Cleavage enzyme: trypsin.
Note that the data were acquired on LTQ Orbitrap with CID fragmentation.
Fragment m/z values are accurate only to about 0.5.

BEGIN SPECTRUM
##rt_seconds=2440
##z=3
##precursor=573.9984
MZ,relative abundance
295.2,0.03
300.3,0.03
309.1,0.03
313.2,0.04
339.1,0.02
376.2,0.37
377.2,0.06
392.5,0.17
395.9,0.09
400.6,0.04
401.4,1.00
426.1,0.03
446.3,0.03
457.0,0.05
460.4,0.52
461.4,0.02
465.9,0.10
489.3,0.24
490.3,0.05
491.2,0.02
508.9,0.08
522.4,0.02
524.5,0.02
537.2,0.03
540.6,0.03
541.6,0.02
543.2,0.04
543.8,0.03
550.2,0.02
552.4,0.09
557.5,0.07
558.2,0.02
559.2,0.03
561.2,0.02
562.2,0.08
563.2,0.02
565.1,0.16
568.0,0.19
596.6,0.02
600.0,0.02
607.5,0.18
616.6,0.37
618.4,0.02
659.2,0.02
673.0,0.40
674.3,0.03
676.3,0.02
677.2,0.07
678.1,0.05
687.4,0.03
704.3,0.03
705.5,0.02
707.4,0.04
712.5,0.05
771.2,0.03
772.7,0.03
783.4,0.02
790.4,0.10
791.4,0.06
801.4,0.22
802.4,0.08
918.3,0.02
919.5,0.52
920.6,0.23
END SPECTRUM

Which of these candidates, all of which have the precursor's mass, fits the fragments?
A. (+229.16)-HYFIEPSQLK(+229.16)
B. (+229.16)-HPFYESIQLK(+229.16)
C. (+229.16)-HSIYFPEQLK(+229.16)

(+229.16)-HYFIEPSQLK(+229.16), labeled A. Matched b and y fragment ions: 18 for A, 7 for B and 7 for C.

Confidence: 99%
Fragment ions:
y1	376.2
y1 isotope	377.2
b4 2+	395.9
y5 2+	401.4
b5 2+	460.4
y6 2+	465.9
y2	489.3
y2 isotope	490.3
y7 2+	522.4
b7 2+	552.4
parent-H2O 3+	568.0
b8-H2O 2+	607.5
b8 2+	616.6
b9 2+	673.0
y4	704.3
b4	790.4
b4 isotope	791.4
y5	801.4
y5 isotope	802.4
b5	919.5
b5 isotope	920.6